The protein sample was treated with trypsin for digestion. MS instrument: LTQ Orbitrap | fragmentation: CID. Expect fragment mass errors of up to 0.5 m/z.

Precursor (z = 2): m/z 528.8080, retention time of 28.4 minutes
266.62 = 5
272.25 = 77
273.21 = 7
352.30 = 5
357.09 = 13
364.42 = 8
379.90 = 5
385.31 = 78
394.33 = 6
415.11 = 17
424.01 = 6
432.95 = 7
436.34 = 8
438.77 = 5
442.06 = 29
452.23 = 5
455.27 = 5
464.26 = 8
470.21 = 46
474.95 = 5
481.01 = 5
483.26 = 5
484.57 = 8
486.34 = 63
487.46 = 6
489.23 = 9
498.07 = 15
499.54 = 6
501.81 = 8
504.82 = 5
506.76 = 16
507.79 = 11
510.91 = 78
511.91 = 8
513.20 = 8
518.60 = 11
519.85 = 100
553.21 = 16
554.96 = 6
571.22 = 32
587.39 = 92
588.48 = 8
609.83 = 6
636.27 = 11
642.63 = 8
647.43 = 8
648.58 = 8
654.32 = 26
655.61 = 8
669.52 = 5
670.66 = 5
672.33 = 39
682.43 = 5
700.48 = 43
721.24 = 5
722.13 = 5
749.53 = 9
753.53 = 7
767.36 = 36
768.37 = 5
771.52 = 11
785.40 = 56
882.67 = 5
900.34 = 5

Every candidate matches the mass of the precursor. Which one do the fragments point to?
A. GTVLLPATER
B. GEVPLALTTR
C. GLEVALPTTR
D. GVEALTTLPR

GVEALTTLPR, candidate D. b and y ions with a match: 3 for A, 2 for B, 3 for C and 13 for D.

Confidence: very strong, 99%
Annotation: 272.25 y2+; 385.31 y3+; 486.34 y4+; 587.39 y5+; 700.48 y6+; 771.52 y7+; 357.09 b4+; 470.21 b5+; 571.22 b6+; 672.33 b7+; 785.40 b8+; 682.43 y6-H2O+; 753.53 y7-H2O+; 452.23 b5-H2O+; 654.32 b7-H2O+; 519.85 p-H2O++; 487.46 y4+ isotope; 588.48 y5+ isotope